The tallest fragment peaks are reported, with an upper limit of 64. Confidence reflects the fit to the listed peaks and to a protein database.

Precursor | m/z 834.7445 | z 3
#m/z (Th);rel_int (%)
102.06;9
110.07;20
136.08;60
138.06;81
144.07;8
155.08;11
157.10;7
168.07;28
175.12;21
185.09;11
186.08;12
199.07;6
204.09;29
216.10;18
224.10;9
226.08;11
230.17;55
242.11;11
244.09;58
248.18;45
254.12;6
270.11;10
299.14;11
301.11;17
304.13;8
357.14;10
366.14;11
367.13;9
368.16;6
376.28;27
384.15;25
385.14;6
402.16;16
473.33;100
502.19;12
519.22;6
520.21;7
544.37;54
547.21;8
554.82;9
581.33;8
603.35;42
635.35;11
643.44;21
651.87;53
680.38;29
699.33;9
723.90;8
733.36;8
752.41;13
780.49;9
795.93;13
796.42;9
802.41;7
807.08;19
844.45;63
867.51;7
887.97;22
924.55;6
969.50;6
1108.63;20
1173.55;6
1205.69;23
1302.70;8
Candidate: NEGTYYSPSGSGPPPSGSHVAPK[+229.1629] (prob. 99%)
Chemical formula: C107[13C]4H165N28[15N]O37
Calculated mass: 2501.2026 Da
Explained intensity: 67%
Bond coverage: 19 of 22
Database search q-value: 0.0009
Protein match: ferroxidase (CP, A0A3Q1NJB1)
Protein positions: 485-507
Taxon: Bos taurus
Order taken from the database: N1-E2, P15-S16, G17-S18
Fragment ions: 376.28 y1 | 473.33 y2 | 544.37 y3 | 643.44 y4 | 780.49 y5 | 924.55 y7 | 1108.63 y9 | 554.82 y9^2 | 1205.69 y10 | 603.35 y10^2 | 651.87 y11^2 | 680.38 y12^2 | 723.90 y13^2 | 752.41 y14^2 | 795.93 y15^2 | 844.45 y16^2 | 887.97 y17^2 | 969.50 y18^2 | 244.09 b2 | 301.11 b3 | 402.16 b4 | 226.08 b2-H2O | 384.15 b4-H2O | 547.21 b5-H2O | 216.10 a2 | 155.08 int(GP) | 157.10 int(SP-CO) | 185.09 int(SP) | 224.10 int(PSG-H2O) | 242.11 int(PSG) | 102.06 immonium E | 110.07 immonium H | 136.08 immonium Y | 230.17 cleaved tag

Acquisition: The sample was sourced from Bos taurus. Naturally occurring bovine mastitis was studied by quantifying milk and serum proteome changes in healthy cows, cows with subclinical mastitis and cows with clinical mastitis. Samples from individual cows were TMT sixplex labelled together with a pooled internal standard and analysed by shotgun LC-MS/MS; these runs are the serum sets. Sample details: material: serum. Digestion: trypsin. Measured on Q Exactive.